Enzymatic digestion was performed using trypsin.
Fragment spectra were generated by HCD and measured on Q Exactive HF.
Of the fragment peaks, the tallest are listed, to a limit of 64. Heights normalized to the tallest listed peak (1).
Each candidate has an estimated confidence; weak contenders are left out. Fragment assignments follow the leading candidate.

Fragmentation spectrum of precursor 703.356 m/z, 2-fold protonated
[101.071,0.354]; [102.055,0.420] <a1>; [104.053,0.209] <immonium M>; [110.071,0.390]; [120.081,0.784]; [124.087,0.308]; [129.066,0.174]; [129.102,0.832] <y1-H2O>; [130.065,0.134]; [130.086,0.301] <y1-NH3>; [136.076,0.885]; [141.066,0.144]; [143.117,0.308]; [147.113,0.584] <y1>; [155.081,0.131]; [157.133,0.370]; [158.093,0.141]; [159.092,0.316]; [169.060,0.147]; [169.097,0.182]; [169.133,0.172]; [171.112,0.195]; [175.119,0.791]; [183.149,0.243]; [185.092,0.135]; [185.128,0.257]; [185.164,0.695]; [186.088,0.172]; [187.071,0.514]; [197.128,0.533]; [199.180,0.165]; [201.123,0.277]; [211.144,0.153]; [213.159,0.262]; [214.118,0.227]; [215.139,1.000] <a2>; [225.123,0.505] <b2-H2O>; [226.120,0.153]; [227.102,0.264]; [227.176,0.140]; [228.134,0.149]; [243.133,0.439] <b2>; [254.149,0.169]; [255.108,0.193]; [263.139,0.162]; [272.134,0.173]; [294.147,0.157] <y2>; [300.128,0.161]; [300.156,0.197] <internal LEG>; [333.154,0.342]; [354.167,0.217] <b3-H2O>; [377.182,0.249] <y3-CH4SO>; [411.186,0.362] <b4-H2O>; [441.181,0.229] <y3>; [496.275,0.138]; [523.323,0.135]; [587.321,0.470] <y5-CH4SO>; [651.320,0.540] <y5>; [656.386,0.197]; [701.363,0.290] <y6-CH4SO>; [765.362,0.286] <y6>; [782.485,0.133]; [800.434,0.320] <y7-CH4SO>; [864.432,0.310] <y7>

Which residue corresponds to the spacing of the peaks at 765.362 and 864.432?
A gap of 99.070 fits valine (V), residue mass 99.068.

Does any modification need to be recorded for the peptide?
Yes. Reportable: oxidation on M10 and oxidation on M11.

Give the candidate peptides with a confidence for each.
ELEGIVNPIM(+15.99)M(+15.99)K
Assignment confidence: confident

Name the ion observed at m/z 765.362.
m/z 765.362 represents y6, namely the last 6 residues (NPIMMK), charge 1+.

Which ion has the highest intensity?
The identity of the m/z 215.139 peak is a2: the first 2 residues (EL), charge 1+, minus CO.

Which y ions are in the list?
y1, y2, y3, y5, y6 and y7.

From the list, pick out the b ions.
b2.